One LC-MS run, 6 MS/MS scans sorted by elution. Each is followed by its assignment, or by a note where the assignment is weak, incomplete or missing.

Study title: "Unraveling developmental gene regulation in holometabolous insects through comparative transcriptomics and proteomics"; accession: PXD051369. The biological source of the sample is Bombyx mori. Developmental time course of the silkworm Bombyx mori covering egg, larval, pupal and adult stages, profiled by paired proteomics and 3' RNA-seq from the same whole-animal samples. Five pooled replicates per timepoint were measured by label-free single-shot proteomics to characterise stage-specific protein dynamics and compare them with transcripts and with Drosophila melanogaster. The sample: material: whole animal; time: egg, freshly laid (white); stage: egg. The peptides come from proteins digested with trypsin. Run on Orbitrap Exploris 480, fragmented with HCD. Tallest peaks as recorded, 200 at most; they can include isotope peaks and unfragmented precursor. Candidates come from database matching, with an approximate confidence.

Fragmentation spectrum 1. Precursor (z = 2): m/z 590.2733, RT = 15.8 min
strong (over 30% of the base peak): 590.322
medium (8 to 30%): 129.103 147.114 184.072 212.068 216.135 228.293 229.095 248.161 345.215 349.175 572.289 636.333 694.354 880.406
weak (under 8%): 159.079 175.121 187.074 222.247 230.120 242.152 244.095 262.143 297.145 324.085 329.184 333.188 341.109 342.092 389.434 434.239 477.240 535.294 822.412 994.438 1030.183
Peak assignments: y1 (147.114); y2 (248.161); y3 (345.215); y6 (694.354); y7 (822.412); b2 (229.095); y1-H2O (129.103); b2-NH3 (212.068); b3-NH3 (341.109)
Assignment: NNEQTTM(+15.99)PTK
P(correct): 0.99
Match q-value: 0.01
Taxon: Bombyx mori

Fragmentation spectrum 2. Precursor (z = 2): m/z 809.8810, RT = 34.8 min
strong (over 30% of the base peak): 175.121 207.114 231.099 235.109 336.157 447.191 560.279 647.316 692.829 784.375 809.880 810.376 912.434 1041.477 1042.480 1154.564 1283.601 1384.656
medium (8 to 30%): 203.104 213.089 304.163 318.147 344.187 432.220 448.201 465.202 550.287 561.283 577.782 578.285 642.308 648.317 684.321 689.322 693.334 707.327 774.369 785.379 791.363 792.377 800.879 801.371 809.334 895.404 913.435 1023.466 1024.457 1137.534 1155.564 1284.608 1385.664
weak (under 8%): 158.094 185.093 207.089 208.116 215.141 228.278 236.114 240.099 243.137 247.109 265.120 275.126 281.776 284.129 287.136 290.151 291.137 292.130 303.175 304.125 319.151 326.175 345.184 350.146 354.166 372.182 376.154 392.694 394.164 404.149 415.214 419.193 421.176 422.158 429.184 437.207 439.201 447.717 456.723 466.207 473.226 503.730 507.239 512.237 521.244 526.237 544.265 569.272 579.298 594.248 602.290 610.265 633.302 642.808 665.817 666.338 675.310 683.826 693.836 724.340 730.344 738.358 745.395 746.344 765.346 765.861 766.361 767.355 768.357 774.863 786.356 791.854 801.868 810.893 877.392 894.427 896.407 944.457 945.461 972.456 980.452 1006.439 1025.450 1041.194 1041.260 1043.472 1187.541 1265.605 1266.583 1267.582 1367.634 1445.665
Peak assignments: y1 (175.121); y2 (304.163); y3 (432.220); y4 (560.279); y5 (647.316); y6 (784.375); y6++ (392.694); y7 (912.434); y7++ (456.723); y8 (1041.477); y8++ (521.244); y9 (1154.564); y9++ (577.782); y10 (1283.601); y10++ (642.308); y11 (1384.656); y11++ (692.829); y12++ (774.369); b2 (235.109); b3 (336.157); b4 (465.202); b6 (707.327); b8 (972.456); b10 (1187.541); y1-NH3 (158.094); y2-NH3 (287.136); y6-H2O (766.361); y6-NH3 (767.355); y7-H2O (894.427); y7-NH3 (895.404); y7-H2O++ (447.717); y7-NH3++ (448.201); y8-H2O (1023.466); y8-NH3 (1024.457); y8-H2O++ (512.237); y9-NH3 (1137.534); y9-NH3++ (569.272); y10-H2O (1265.605); y10-NH3 (1266.583); y10-H2O++ (633.302); y11-NH3 (1367.634); y11-H2O++ (683.826); y11-NH3++ (684.321); y12-H2O++ (765.346); y12-NH3++ (765.861); b3-H2O (318.147); b4-H2O (447.191); b6-H2O (689.322); a2 (207.114); a4 (437.207); a8 (944.457); precursor-H2O++ (800.879); precursor-NH3++ (801.371); precursor++ (809.880); int TE-CO (203.104); int TE-H2O (213.089); int EL-CO (215.141); int TE (231.099); int EL (243.137); int YT-H2O (247.109); int YT (265.120); int TEL-H2O (326.175); int TEL (344.187); int ELE-H2O (354.166); int ELE (372.182); int YTE-H2O (376.154); int YTE (394.164); int TELE (473.226); a2 iso1 (208.116); b2 iso1 (236.114); b3-H2O iso1 (319.151); b4 iso1 (466.207); y4 iso1 (561.283); y9++ iso1 (578.285); y10++ iso1 (642.808); y5 iso1 (648.317); y11++ iso1 (693.334); y11++ iso2 (693.836); y6-NH3 iso1 (768.357); y12++ iso1 (774.863); y6 iso1 (785.379); precursor-NH3++ iso1 (801.868); precursor++ iso1 (810.376); y7-NH3 iso1 (896.407); y7 iso1 (913.435); a8 iso1 (945.461); y8 iso1 (1042.480); y9 iso1 (1155.564); y10-NH3 iso1 (1267.582); y10 iso1 (1284.608); y11 iso1 (1385.664)
Assignment: AYTELEQHSQQER
P(correct): 0.99
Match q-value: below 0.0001

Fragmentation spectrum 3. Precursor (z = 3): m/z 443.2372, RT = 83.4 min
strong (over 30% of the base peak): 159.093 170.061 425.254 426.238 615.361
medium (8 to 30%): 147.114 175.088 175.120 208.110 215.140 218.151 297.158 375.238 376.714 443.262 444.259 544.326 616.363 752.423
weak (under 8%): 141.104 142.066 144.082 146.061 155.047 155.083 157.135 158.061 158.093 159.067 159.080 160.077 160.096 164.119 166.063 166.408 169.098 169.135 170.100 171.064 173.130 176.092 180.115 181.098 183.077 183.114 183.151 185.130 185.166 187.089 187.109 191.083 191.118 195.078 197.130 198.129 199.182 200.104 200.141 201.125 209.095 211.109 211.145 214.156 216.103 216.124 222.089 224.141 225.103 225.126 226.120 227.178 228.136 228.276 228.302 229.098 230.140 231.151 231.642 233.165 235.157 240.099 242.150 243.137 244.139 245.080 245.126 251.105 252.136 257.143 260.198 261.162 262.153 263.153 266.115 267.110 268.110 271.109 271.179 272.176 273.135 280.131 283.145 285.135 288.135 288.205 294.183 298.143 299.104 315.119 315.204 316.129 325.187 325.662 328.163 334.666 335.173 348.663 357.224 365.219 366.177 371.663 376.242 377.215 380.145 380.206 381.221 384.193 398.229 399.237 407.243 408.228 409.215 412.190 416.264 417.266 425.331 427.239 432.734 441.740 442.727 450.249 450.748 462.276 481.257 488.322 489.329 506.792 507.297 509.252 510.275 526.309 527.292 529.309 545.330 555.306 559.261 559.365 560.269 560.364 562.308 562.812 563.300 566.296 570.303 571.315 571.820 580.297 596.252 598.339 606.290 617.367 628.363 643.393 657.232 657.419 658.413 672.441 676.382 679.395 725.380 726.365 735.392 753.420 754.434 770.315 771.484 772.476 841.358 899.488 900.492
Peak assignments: y1 (175.120); y2 (288.205); y3 (416.264); y4 (544.326); y5 (615.361); y6 (752.423); y6++ (376.714); y7 (899.488); y7++ (450.249); y8++ (506.792); y9++ (571.315); b2 (316.129); y1-NH3 (158.093); y2-NH3 (271.179); y4-H2O (526.309); y4-NH3 (527.292); y5-NH3 (598.339); y6-NH3 (735.392); y9-H2O++ (562.308); a2 (288.135); int AQQ (328.163); imm W (159.093); imm W iso1 (160.096); y6++ iso1 (377.215); y3 iso1 (417.266); y7++ iso1 (450.748); y8++ iso1 (507.297); y4 iso1 (545.330); y9-H2O++ iso1 (562.812); y9++ iso1 (571.820); y5 iso1 (616.363); y5 iso2 (617.367); y6 iso1 (753.420); y7 iso1 (900.492)
Assignment: WELFHAQQLR
P(correct): 0.99
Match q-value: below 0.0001
Taxon: Bombyx mori

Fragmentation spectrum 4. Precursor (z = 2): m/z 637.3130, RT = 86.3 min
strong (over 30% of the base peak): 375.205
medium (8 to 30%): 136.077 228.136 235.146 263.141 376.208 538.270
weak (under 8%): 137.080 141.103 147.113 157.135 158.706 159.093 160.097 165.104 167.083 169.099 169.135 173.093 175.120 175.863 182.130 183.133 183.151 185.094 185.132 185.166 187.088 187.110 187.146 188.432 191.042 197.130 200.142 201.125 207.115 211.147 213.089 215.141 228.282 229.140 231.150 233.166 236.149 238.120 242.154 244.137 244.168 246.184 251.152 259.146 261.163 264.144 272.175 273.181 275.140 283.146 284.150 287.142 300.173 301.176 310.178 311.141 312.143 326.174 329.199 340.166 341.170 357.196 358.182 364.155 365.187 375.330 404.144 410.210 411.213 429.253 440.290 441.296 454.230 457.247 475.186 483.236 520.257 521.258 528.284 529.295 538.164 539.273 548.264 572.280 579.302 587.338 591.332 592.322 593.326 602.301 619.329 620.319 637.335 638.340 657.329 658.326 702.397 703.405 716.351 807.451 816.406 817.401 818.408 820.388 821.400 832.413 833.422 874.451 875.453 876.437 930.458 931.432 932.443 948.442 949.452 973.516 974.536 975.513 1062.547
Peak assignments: y1 (147.113); y2 (310.178); y3 (457.247); y4 (528.284); y5 (657.329); y6 (820.388); y7 (948.442); b2 (213.089); b3 (326.174); b4 (454.230); y7-NH3 (931.432); a2 (185.094); imm Y (136.077); imm Y iso1 (137.080); y7-NH3 iso1 (932.443); y7 iso1 (949.452)
Assignment: DPLQYEAFYK
P(correct): 0.60

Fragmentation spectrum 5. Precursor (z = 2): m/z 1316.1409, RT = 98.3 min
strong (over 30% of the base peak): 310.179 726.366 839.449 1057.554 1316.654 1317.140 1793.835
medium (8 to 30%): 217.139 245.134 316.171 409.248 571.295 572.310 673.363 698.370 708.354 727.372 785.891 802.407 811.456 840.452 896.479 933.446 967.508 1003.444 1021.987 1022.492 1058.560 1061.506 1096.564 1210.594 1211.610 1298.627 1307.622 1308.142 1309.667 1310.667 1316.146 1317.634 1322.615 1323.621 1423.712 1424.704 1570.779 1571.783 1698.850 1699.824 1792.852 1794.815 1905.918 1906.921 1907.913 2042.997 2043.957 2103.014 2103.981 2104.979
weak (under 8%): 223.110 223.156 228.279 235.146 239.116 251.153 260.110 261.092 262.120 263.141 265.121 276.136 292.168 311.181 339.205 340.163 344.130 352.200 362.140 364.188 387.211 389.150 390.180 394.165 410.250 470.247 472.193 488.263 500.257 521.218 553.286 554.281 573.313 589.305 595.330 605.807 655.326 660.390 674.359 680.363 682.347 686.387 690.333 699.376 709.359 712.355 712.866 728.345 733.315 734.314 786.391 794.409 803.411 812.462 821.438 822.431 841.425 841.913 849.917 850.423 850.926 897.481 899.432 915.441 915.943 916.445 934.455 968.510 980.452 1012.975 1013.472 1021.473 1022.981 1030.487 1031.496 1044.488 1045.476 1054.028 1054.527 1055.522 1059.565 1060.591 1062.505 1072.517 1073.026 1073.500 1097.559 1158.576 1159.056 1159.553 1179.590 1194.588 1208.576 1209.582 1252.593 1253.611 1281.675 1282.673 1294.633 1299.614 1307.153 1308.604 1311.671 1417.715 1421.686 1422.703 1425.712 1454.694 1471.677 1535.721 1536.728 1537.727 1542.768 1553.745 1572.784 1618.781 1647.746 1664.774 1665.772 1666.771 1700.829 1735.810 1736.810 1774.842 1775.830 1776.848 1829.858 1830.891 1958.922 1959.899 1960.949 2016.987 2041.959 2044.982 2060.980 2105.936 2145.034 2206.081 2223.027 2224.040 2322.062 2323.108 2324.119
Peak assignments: y2 (310.179); y3 (409.248); y4 (572.310); y5 (673.363); y6 (802.407); y7 (933.446); y8 (1061.506); y9 (1208.576); y10 (1322.615); y11 (1421.686); y12 (1535.721); y13 (1664.774); y14 (1735.810); y15 (1792.852); y16 (1905.918); y17 (2042.997); y17++ (1021.987); y18++ (1072.517); y20++ (1158.576); b2 (245.134); b3 (316.171); b4 (387.211); b5 (488.263); b6 (589.305); b7 (726.366); b8 (839.449); b9 (896.479); b10 (967.508); b11 (1096.564); b12 (1210.594); b12++ (605.807); b13 (1309.667); b13++ (655.326); b14 (1423.712); b14++ (712.355); b15 (1570.779); b15++ (785.891); b16 (1698.850); b16++ (849.917); b17 (1829.858); b17++ (915.441); b18 (1958.922); b19++ (1030.487); b20 (2223.027); y2-H2O (292.168); y8-NH3 (1044.488); y13-NH3 (1647.746); y15-H2O (1774.842); y17-H2O++ (1012.975); b5-H2O (470.247); b6-H2O (571.295); b7-H2O (708.354); b8-H2O (821.438); b15-NH3 (1553.745); b16-NH3++ (841.425); b19-H2O (2041.959); b19-H2O++ (1021.473); a2 (217.139); a7 (698.370); a8 (811.456); a13 (1281.675); precursor-H2O++ (1307.153); precursor-NH3++ (1307.622); precursor++ (1316.146); int HL-CO (223.156); int YV-CO (235.146); int TH (239.116); int HL (251.153); int QM (260.110); int ME (261.092); int NF (262.120); int YV (263.141); int TY (265.121); int FQ (276.136); int TTH (340.163); int MET-H2O (344.130); int THL (352.200); int MET (362.140); int TYV (364.188); int QME (389.150); int NFQ (390.180); int ETY (394.165); int NFQM (521.218); y2 iso1 (311.181); y3 iso1 (410.250); y4 iso1 (573.313); a7 iso1 (699.376); b7-H2O iso1 (709.359); b7 iso1 (727.372); b15++ iso1 (786.391); y6 iso1 (803.411); a8 iso1 (812.462); b8 iso1 (840.452); b16++ iso1 (850.423); b16++ iso2 (850.926); b9 iso1 (897.481); b17++ iso1 (915.943); b17++ iso2 (916.445); y7 iso1 (934.455); b10 iso1 (968.510); y17-H2O++ iso1 (1013.472); y17++ iso1 (1022.492); y8 iso1 (1062.505); y18++ iso1 (1073.026); b11 iso1 (1097.559); y9 iso1 (1209.582); a13 iso1 (1282.673); b13 iso1 (1310.667); b13 iso2 (1311.671); y10 iso1 (1323.621); b14 iso1 (1424.704); b14 iso2 (1425.712); y12 iso1 (1536.728); y12 iso2 (1537.727); b15 iso1 (1571.783); b15 iso2 (1572.784); y13 iso1 (1665.772); y13 iso2 (1666.771); y14 iso1 (1736.810); y15-H2O iso1 (1775.830); y15-H2O iso2 (1776.848); y16 iso1 (1906.921); y16 iso2 (1907.913); b20 iso1 (2224.040)
Assignment: MLAATTHLGAENVNFQMETYVYK
P(correct): 0.99
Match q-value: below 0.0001

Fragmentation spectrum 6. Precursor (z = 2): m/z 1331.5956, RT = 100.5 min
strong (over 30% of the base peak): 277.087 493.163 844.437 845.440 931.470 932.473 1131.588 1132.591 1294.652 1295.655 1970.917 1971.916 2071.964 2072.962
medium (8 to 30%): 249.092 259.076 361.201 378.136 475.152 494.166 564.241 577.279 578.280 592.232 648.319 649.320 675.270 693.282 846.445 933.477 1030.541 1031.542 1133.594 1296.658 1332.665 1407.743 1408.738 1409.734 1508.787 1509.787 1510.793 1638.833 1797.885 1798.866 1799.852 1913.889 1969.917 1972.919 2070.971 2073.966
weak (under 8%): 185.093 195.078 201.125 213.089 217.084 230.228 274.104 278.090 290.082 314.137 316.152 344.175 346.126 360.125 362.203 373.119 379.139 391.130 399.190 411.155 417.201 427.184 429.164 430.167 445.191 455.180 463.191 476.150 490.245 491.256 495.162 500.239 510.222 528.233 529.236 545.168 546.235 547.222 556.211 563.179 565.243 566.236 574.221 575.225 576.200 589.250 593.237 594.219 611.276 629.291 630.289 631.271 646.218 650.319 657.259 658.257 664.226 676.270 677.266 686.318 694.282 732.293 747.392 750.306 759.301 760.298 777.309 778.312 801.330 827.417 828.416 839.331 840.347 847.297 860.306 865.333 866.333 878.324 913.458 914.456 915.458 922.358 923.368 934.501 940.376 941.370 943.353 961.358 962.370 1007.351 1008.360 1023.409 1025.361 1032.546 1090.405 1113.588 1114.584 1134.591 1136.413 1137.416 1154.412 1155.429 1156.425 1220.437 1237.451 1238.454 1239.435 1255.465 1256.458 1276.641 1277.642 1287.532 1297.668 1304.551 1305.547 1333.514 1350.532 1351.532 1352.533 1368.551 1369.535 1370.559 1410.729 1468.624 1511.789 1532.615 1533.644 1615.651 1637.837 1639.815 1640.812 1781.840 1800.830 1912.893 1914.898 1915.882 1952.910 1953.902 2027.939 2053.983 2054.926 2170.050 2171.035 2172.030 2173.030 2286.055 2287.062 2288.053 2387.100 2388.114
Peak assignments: y2 (361.201); y3 (490.245); y4 (577.279); y5 (648.319); y6 (747.392); y7 (844.437); y8 (931.470); y9 (1030.541); y10 (1131.588); y11 (1294.652); y12 (1407.743); y13 (1508.787); y14 (1637.837); y15 (1797.885); y16 (1912.893); y17 (1969.917); y18 (2070.971); y19 (2170.050); b2 (277.087); b3 (378.136); b4 (493.163); b5 (592.232); b6 (693.282); b7 (750.306); b8 (865.333); b9 (1025.361); b10 (1154.412); b11 (1255.465); b12 (1368.551); y2-NH3 (344.175); y7-NH3 (827.417); y8-H2O (913.458); y8-NH3 (914.456); y10-H2O (1113.588); y11-H2O (1276.641); y11-NH3 (1277.642); y17-NH3 (1952.910); b2-CH4SO (213.089); b2-H2O (259.076); b3-CH4SO (314.137); b3-H2O (360.125); b4-CH4SO (429.164); b4-H2O (475.152); b5-CH4SO (528.233); b5-H2O (574.221); b6-H2O (675.270); b7-H2O (732.293); b8-CH4SO (801.330); b9-H2O (1007.351); b10-CH4SO (1090.405); b10-H2O (1136.413); b11-H2O (1237.451); b12-CH4SO (1304.551); b12-H2O (1350.532); a2 (249.092); a5 (564.241); int SP (185.093); int VT (201.125); int TD (217.084); int TGD (274.104); int C(+57.02)E (290.082); int TDV (316.152); int ETD (346.126); int C(+57.02)ET-H2O (373.119); int C(+57.02)ET (391.130); int TDVT (417.201); b2 iso1 (278.090); y2 iso1 (362.203); b3 iso1 (379.139); b4-CH4SO iso1 (430.167); b4 iso1 (494.166); b5-CH4SO iso1 (529.236); a5 iso1 (565.243); b5-H2O iso1 (575.225); y4 iso1 (578.280); b5 iso1 (593.237); y5 iso1 (649.320); y5 iso2 (650.319); b6-H2O iso1 (676.270); b6 iso1 (694.282); y7-NH3 iso1 (828.416); y7 iso1 (845.440); y7 iso2 (846.445); b8 iso1 (866.333); y8-NH3 iso1 (915.458); y8 iso1 (932.473); y8 iso2 (933.477); b9-H2O iso1 (1008.360); y9 iso1 (1031.542); y9 iso2 (1032.546); y10-H2O iso1 (1114.584); y10 iso1 (1132.591); y10 iso2 (1133.594); y10 iso3 (1134.591); b10-H2O iso1 (1137.416); b11-H2O iso1 (1238.454); y11 iso1 (1295.655); y11 iso2 (1296.658); y11 iso3 (1297.668); b12-CH4SO iso1 (1305.547); b12-H2O iso1 (1351.532); b12-H2O iso2 (1352.533); y12 iso1 (1408.738); y12 iso2 (1409.734); y12 iso3 (1410.729); y13 iso1 (1509.787); y13 iso2 (1510.793); y13 iso3 (1511.789); y17-NH3 iso1 (1953.902)
Assignment: M(+15.99)ETDVTGDC(+57.02)ETLYTVSPVASEWR
P(correct): 0.99
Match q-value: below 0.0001